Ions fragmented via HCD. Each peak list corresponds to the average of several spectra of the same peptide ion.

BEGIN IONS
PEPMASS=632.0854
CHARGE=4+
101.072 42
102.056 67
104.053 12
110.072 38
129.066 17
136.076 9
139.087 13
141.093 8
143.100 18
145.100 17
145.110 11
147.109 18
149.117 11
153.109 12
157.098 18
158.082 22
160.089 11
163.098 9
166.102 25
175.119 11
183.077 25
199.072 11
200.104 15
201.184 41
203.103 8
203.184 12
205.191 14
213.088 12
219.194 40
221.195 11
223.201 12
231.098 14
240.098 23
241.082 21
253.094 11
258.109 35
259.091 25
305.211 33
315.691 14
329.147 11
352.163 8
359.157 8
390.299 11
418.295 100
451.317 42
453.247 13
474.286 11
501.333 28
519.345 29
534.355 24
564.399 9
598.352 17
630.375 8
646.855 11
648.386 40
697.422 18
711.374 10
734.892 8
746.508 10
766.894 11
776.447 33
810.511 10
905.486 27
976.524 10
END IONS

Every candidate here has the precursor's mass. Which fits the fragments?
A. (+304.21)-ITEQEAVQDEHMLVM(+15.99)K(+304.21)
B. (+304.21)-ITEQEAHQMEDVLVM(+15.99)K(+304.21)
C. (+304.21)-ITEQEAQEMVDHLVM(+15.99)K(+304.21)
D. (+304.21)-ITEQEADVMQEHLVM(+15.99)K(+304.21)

Best fit: C

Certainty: 99%
Annotated peaks:
  101.072 imm Q
  102.056 imm E
  104.053 imm M
  110.072 imm H
  305.211 whole tag
  329.147 internal QEA
  352.163 internal VDH
  359.157 internal TEQ
  390.299 a1+
  418.295 b1+
  451.317 y1+
  474.286 y5++
  501.333 b2-H2O+
  519.345 b2+
  534.355 y2-CH4SO+
  598.352 y2+
  630.375 b3-H2O+
  646.855 y8++
  648.386 b3+
  697.422 y3+
  711.374 y9++
  746.508 y4-CH4SO+
  766.894 y10-NH3++
  776.447 b4+
  810.511 y4+
  905.486 b5+
  976.524 b6+